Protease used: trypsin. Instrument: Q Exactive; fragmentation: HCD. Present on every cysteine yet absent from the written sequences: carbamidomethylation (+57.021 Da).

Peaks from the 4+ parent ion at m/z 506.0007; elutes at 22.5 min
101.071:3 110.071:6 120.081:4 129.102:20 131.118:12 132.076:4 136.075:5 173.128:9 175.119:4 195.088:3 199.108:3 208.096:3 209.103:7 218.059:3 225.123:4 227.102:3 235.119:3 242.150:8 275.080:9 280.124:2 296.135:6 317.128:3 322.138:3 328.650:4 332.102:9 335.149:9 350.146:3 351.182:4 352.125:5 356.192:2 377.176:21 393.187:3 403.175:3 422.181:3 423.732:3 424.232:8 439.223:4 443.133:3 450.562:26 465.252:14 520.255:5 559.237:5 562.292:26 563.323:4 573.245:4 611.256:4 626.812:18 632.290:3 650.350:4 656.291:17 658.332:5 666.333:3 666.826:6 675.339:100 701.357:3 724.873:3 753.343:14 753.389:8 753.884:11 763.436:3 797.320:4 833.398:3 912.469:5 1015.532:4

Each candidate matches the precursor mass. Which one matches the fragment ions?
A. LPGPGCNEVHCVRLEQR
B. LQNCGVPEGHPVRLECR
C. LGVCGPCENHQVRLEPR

Select B (LQNCGVPEGHPVRLECR). Matched b and y ions per candidate: 2 for A, 13 for B and 1 for C.

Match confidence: confident
Annotation: 101.071 immonium Q, 110.071 immonium H, 175.119 y1, 195.088 int. GH, 199.108 int. PE-CO, 218.059 int. CG, 225.123 b2-NH3, 227.102 int. PE, 235.119 int. HP, 242.150 b2, 275.080 int. NC, 317.128 int. CGV, 332.102 int. NCG, 335.149 y2, 356.192 b3, 450.562 y11(3+), 465.252 y7(2+), 562.292 y9(2+), 573.245 b5, 626.812 y10(2+), 666.333 y11-H2O(2+), 666.826 y11-NH3(2+), 675.339 y11(2+), 724.873 y12(2+), 753.389 y13(2+), 753.884 y13(2+) iso1, 833.398 y14(2+), 912.469 y7-NH3
Likely co-fragmented peptide: SIKGYTLPPHCSR (3+, m/z 505.93): 422.181 y3, 559.237 y4, 650.350 b6, 656.291 y5, 753.343 y6, 763.436 b7